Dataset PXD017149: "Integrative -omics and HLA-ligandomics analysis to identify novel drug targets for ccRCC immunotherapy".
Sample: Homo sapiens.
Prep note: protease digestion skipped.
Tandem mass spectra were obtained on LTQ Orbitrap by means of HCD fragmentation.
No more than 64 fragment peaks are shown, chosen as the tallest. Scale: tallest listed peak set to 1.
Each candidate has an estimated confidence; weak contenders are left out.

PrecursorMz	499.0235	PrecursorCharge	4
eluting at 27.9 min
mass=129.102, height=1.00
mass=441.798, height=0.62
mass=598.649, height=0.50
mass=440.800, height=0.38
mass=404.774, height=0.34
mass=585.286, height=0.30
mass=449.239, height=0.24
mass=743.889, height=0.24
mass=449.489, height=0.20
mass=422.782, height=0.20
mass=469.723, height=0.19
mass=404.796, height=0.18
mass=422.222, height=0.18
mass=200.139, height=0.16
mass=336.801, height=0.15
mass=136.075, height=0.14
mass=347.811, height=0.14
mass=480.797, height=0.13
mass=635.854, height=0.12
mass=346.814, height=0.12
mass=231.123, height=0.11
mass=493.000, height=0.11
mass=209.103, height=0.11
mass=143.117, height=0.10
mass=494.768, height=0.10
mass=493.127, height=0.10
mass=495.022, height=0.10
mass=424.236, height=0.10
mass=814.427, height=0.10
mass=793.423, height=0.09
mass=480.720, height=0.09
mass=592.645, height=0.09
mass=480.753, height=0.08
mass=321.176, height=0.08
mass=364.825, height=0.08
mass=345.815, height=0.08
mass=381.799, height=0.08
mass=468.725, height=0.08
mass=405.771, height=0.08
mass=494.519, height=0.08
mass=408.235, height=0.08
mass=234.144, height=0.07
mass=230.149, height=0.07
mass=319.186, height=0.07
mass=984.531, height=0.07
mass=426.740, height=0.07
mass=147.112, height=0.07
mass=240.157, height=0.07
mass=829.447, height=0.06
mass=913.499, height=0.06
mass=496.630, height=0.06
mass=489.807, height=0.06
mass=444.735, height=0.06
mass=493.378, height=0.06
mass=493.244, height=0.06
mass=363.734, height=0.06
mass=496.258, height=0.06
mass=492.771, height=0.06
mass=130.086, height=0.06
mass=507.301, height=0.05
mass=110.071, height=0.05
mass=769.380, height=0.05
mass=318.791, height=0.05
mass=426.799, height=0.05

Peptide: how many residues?
Number of residues: 19.

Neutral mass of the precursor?
M = (m/z − 1.00728) × 4 = 1992.065 Da.

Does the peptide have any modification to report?
None to report.

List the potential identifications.
AKHAVSEGTKAVTKYTSSK [confident, 99%]

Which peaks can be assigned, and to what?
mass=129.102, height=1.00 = y1-H2O
mass=441.798, height=0.62 = n/a
mass=598.649, height=0.50 = y17+++
mass=440.800, height=0.38 = n/a
mass=404.774, height=0.34 = n/a
mass=585.286, height=0.30 = y5
mass=449.239, height=0.24 = y17++++
mass=743.889, height=0.24 = y14++
mass=449.489, height=0.20 = y17++++ M+1
mass=422.782, height=0.20 = n/a
mass=469.723, height=0.19 = n/a
mass=404.796, height=0.18 = n/a
mass=422.222, height=0.18 = y4
mass=200.139, height=0.16 = b2
mass=336.801, height=0.15 = n/a
mass=136.075, height=0.14 = Y immonium
mass=347.811, height=0.14 = n/a
mass=480.797, height=0.13 = n/a
mass=635.854, height=0.12 = y12++
mass=346.814, height=0.12 = n/a
mass=231.123, height=0.11 = n/a
mass=493.000, height=0.11 = n/a
mass=209.103, height=0.11 = n/a
mass=143.117, height=0.10 = n/a
mass=494.768, height=0.10 = parent-NH3++++
mass=493.127, height=0.10 = n/a
mass=495.022, height=0.10 = parent-NH3++++ M+1
mass=424.236, height=0.10 = y12+++
mass=814.427, height=0.10 = y7
mass=793.423, height=0.09 = y15++
mass=480.720, height=0.09 = n/a
mass=592.645, height=0.09 = n/a
mass=480.753, height=0.08 = n/a
mass=321.176, height=0.08 = y3
mass=364.825, height=0.08 = n/a
mass=345.815, height=0.08 = n/a
mass=381.799, height=0.08 = n/a
mass=468.725, height=0.08 = n/a
mass=405.771, height=0.08 = n/a
mass=494.519, height=0.08 = parent-H2O++++
mass=408.235, height=0.08 = b4
mass=234.144, height=0.07 = y2
mass=230.149, height=0.07 = n/a
mass=319.186, height=0.07 = b3-H2O
mass=984.531, height=0.07 = y9
mass=426.740, height=0.07 = n/a
mass=147.112, height=0.07 = y1
mass=240.157, height=0.07 = n/a
mass=829.447, height=0.06 = n/a
mass=913.499, height=0.06 = y8
mass=496.630, height=0.06 = n/a
mass=489.807, height=0.06 = n/a
mass=444.735, height=0.06 = n/a
mass=493.378, height=0.06 = n/a
mass=493.244, height=0.06 = n/a
mass=363.734, height=0.06 = n/a
mass=496.258, height=0.06 = y14+++
mass=492.771, height=0.06 = y9++
mass=130.086, height=0.06 = y1-NH3
mass=507.301, height=0.05 = b5
mass=110.071, height=0.05 = H immonium
mass=769.380, height=0.05 = n/a
mass=318.791, height=0.05 = n/a
mass=426.799, height=0.05 = n/a